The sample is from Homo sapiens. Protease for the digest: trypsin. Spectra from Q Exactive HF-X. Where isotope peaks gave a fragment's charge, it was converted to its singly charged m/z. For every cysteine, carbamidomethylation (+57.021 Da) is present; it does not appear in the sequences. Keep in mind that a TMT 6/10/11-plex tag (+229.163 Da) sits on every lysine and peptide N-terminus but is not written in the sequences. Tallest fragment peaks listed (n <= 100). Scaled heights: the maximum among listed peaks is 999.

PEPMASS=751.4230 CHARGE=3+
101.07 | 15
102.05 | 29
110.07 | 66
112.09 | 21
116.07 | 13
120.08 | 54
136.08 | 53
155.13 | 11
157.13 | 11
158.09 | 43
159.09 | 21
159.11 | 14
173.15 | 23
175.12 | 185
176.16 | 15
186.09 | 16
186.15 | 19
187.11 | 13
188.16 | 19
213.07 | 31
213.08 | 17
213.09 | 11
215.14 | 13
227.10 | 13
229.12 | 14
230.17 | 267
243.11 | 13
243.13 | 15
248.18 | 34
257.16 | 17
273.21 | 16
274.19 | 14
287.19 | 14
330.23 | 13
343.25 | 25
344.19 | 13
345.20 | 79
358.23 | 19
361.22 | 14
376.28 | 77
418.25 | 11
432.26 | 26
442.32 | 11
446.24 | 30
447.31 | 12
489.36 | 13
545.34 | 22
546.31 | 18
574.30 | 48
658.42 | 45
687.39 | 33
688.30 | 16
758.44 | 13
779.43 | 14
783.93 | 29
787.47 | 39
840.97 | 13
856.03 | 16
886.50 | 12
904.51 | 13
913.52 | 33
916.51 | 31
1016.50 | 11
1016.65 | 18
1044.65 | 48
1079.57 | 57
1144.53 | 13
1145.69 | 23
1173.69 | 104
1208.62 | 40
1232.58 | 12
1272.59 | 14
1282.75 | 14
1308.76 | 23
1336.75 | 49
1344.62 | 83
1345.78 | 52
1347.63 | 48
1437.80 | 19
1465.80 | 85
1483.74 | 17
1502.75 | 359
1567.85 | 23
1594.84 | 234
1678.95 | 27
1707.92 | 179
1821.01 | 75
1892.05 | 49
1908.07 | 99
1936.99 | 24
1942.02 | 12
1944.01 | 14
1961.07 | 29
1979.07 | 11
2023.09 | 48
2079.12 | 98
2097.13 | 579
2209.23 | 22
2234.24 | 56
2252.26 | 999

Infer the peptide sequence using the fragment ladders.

The precursor ion (m/z 751.4230, charge 3+) has a neutral mass of 2251.247 Da.

The y-ion series, read from the C-terminus, with a start of 19.018 (water plus a proton):
y1 175.12: +156.10 = R
y2 274.19: +99.07 = V
y3 361.22: +87.03 = S
y4 432.26: +71.04 = A
y5 545.34: +113.08 = L/I
y6 658.42: +113.08 = L/I
y7 787.47: +129.05 = E
y8 916.51: +129.04 = E
y9 1079.57: +163.06 = Y
y10 1208.62: +129.05 = E
y12 1678.95: +470.33 = tentatively K(+229.16) + L/I, order unknown
y14 1908.07: +229.12 = tentatively Q + T, order unknown
Last y -> MH+ (whole peptide): 344.18 = D with the terminal +229.16

b series, reading in from the N-terminus, initial value a proton (1.007):
b1 345.20: +344.19 = D with the terminal +229.16
b2 446.24: +101.04 = T
b3 574.30: +128.06 = Q
b4 687.39: +113.09 = L/I
b5 1044.65: +357.26 = K(+229.16)
b6 1173.69: +129.04 = E
b7 1336.75: +163.06 = Y
b8 1465.80: +129.05 = E
b9 1594.84: +129.04 = E
b10 1707.92: +113.08 = L/I
b11 1821.01: +113.09 = L/I
b12 1892.05: +71.04 = A
b13 1979.07: +87.02 = S
How far from the last b ion to MH+ minus water? 255.17 = tentatively R + V, order unknown

Calculated mass 2251.247 Da; matched peptide DTQLKEYEELLASVR. Note that the steps do not separate L from I.

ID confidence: firm
Peak labels: [(175.12, "y1"), (274.19, "y2"), (361.22, "y3"), (432.26, "y4"), (545.34, "y5"), (658.42, "y6"), (787.47, "y7"), (916.51, "y8"), (1079.57, "y9"), (1208.62, "y10"), (1678.95, "y12"), (1908.07, "y14"), (345.20, "b1"), (446.24, "b2"), (574.30, "b3"), (687.39, "b4"), (1044.65, "b5"), (1173.69, "b6"), (1336.75, "b7"), (1465.80, "b8"), (1594.84, "b9"), (1707.92, "b10"), (1821.01, "b11"), (1892.05, "b12"), (1979.07, "b13"), (158.09, "y1-NH3"), (257.16, "y2-NH3"), (344.19, "y3-NH3"), (1961.07, "b13-H2O"), (418.25, "a2"), (546.31, "a3"), (1016.65, "a5"), (1145.69, "a6"), (1308.76, "a7"), (1437.80, "a8"), (2252.26, "parent"), (101.07, "Imm-Q"), (102.05, "Imm-E"), (112.09, "Imm-R-NH3"), (136.08, "Imm-Y"), (230.17, "whole tag")]